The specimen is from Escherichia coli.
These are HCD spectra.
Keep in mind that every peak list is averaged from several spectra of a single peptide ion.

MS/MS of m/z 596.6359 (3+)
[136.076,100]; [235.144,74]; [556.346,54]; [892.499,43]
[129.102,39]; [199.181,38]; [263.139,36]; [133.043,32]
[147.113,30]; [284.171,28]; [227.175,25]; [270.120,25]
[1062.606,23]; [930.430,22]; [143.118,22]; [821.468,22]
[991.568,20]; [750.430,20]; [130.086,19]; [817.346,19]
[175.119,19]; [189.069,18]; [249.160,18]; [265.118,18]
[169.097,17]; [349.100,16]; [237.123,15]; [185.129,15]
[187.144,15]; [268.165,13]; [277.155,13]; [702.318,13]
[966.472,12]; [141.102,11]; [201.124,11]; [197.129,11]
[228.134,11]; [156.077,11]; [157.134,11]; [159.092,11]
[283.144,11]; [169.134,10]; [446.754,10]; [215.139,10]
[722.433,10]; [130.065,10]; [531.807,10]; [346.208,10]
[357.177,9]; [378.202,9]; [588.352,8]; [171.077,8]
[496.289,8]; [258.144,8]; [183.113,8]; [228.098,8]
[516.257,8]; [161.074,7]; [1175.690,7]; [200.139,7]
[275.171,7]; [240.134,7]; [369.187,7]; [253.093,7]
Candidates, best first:
#1 MGC[Carbamidomethyl]TYLAVAAGHPLAQK 0.99
Mods: carbamidomethylation on C3 | Elemental formula: C78H126N22O22S2 | Monoisotopic mass: 1786.8858 Da | Protein: Leucine--tRNA ligase (leuS, P07813) | Organism: Escherichia coli | Order not shown by the fragments: M1-G2, T4-Y5, G11-H12, P13-L14
Identified fragments:
m/z 129.102: y1-H2O
m/z 130.086: y1-NH3
m/z 133.043: C(cam) immonium
m/z 136.076: Y immonium
m/z 147.113: y1
m/z 161.074: a2
m/z 189.069: b2
m/z 258.144: y2-NH3
m/z 275.171: y2
m/z 346.208: y3
m/z 349.100: b3
m/z 378.202: int TYL
m/z 446.754: y9²⁺
m/z 496.289: y10²⁺
m/z 531.807: y11²⁺
m/z 556.346: y5
m/z 588.352: y12²⁺
m/z 750.430: y7
m/z 821.468: y8
m/z 892.499: y9
m/z 991.568: y10
m/z 1062.606: y11
m/z 1175.690: y12